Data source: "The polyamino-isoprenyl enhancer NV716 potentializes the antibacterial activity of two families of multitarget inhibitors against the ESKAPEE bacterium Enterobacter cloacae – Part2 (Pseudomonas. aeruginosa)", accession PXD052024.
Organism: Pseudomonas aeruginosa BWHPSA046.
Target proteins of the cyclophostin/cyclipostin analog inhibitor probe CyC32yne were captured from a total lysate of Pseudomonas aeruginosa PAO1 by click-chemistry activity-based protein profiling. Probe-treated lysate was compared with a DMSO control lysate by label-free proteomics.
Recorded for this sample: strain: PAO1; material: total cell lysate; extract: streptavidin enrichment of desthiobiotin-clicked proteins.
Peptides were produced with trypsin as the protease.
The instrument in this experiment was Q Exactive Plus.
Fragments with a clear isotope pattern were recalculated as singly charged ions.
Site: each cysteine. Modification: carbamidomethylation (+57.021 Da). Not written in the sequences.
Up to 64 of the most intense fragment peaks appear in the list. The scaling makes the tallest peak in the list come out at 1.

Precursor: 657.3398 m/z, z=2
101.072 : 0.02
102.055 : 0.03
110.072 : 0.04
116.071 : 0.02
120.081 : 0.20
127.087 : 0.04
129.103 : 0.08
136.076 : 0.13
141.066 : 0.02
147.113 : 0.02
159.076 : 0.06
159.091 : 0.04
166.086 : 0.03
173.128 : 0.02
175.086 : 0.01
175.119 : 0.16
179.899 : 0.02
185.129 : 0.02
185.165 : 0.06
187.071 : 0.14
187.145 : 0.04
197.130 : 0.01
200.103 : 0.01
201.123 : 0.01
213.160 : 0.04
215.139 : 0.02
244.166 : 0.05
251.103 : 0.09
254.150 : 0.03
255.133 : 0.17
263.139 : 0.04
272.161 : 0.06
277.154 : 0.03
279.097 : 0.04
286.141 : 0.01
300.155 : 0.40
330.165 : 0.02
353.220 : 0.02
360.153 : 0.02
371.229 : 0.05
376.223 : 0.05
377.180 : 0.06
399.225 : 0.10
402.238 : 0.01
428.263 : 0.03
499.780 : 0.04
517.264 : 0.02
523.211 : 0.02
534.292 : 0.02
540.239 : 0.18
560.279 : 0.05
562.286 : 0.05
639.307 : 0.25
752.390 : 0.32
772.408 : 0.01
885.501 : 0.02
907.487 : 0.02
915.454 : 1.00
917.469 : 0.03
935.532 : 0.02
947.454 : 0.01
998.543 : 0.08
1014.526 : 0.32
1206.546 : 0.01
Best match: N[+0.9840]ALVYLVYSDR
Assignment confidence: near certain
Modifications: deamidation on N1
Mass error: -1.0 ppm
Share of listed intensity explained: 73%
Bonds covered: 8 of 10
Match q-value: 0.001
Identified fragments:
101.072 : 0.02 ?
102.055 : 0.03 ?
110.072 : 0.04 ?
116.071 : 0.02 ?
120.081 : 0.20 ?
127.087 : 0.04 ?
129.103 : 0.08 ?
136.076 : 0.13 imm Y
141.066 : 0.02 ?
147.113 : 0.02 ?
159.076 : 0.06 a(2)
159.091 : 0.04 ?
166.086 : 0.03 ?
173.128 : 0.02 ?
175.086 : 0.01 ?
175.119 : 0.16 y(1)
179.899 : 0.02 ?
185.129 : 0.02 int(AL)
185.165 : 0.06 int(LV-CO)
187.071 : 0.14 b(2)
187.145 : 0.04 ?
197.130 : 0.01 ?
200.103 : 0.01 ?
201.123 : 0.01 ?
213.160 : 0.04 int(LV)
215.139 : 0.02 ?
244.166 : 0.05 ?
251.103 : 0.09 int(YS)
254.150 : 0.03 ?
255.133 : 0.17 ?
263.139 : 0.04 int(VY)
272.161 : 0.06 a(3)
277.154 : 0.03 int(YL)
279.097 : 0.04 ?
286.141 : 0.01 ?
300.155 : 0.40 b(3)
330.165 : 0.02 ?
353.220 : 0.02 ?
360.153 : 0.02 y(3)-NH3
371.229 : 0.05 a(4)
376.223 : 0.05 int(LVY)
377.180 : 0.06 y(3)
399.225 : 0.10 b(4)
402.238 : 0.01 ?
428.263 : 0.03 ?
499.780 : 0.04 ?
517.264 : 0.02 ?
523.211 : 0.02 y(4)-NH3
534.292 : 0.02 a(5)
540.239 : 0.18 y(4)
560.279 : 0.05 ?
562.286 : 0.05 b(5)
639.307 : 0.25 y(5)
752.390 : 0.32 y(6)
772.408 : 0.01 ?
885.501 : 0.02 ?
907.487 : 0.02 ?
915.454 : 1.00 y(7)
917.469 : 0.03 ?
935.532 : 0.02 ?
947.454 : 0.01 ?
998.543 : 0.08 ?
1014.526 : 0.32 y(8)
1206.546 : 0.01 ?